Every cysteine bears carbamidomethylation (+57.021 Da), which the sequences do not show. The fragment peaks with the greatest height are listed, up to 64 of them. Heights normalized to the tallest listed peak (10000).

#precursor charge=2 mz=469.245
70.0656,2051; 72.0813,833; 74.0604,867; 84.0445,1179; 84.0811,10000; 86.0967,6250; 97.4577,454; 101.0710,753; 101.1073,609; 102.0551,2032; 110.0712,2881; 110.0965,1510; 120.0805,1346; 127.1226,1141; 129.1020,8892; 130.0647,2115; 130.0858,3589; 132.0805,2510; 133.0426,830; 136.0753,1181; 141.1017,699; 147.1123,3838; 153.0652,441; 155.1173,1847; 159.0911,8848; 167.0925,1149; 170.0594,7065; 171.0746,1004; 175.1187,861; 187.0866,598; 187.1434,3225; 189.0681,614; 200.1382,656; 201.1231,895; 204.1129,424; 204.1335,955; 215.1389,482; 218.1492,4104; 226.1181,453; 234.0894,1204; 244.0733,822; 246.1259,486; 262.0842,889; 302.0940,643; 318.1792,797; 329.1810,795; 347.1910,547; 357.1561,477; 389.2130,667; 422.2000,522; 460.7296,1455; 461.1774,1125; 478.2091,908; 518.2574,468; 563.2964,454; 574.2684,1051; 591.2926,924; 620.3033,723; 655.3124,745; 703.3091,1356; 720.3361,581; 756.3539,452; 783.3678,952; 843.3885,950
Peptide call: (+26.02)-KYCIEAK, 0.90
Modifications: an acetaldehyde adduct on the N-terminus; Theoretical neutral mass: 936.4739 Da; Cleavages seen: 6 of 6; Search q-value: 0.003; Precursor neutral mass: 936.475 Da; Residues whose order the peaks leave open: none
Ion assignments:
84.0811,imm K-NH3
129.1020,y1-H2O
86.0967,imm L/I
218.1492,y2
147.1123,y1
130.0858,y1-NH3
102.0551,imm E
155.1173,b1
460.7296,prec-NH3++
703.3091,b5-NH3
136.0753,imm Y
84.0445,imm E-H2O
127.1226,a1
574.2684,b4-NH3
783.3678,y6
591.2926,b4
478.2091,b3
201.1231,y2-NH3
133.0426,imm C(cam)
318.1792,b2
329.1810,y3-H2O
620.3033,y5
200.1382,y2-H2O
101.1073,imm K
720.3361,b5
347.1910,y3
563.2964,a4

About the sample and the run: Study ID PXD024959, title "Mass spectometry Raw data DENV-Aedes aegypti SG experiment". The study covers Aedes aegypti and Dengue virus. Digestion was done with trypsin.